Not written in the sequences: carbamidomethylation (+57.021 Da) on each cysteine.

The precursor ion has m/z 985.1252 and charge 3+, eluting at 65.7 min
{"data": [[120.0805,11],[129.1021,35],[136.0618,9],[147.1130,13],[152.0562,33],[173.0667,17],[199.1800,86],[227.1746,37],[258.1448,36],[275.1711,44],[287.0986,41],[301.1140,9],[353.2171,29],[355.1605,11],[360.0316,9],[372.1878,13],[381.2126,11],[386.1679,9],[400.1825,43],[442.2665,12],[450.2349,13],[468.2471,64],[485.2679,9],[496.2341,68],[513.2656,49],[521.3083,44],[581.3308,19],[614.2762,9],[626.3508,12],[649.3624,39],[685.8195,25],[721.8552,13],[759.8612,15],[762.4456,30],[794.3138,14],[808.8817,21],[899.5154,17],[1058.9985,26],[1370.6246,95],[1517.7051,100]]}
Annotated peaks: 120.0805 imm(F), 129.1021 y1-18, 147.1130 y1, 199.1800 a2, 227.1746 b2, 258.1448 y2-17, 275.1711 y2, 287.0986 int. DGN, 301.1140 int. DGQ, 381.2126 b4-18, 386.1679 int. GQAE, 400.1825 int. LDGN, 485.2679 a5, 496.2341 b5-17, 513.2656 b5, 521.3083 y4, 614.2762 y10-17(2+), 626.3508 b6, 649.3624 y5, 685.8195 y12-98(2+), 762.4456 y6, 808.8817 y14-98(2+), 899.5154 y7, 1370.6246 y12-98, 1517.7051 y13-98
Top hit: LLDGNLLDGQAEVFGS(ph)DDDHIQFVQK (confidence 99%)
PTMs: phosphorylation on S16; Elemental formula: C126H194N33O47P; Backbone bonds with an ion: 9 of 25; Protein match: Influenza virus NS1A-binding protein (IVNS1ABP, Q9Y6Y0); Location: 231-256; Stretches of unproven order: D3-N5, L7-D19, F23-V24

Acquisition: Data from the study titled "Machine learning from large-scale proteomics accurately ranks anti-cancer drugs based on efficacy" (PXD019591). Sample source (organism): Homo sapiens. Recorded for this sample: material: cancer cell line. The peptides come from proteins digested with trypsin. These spectra were measured on Q Exactive Plus.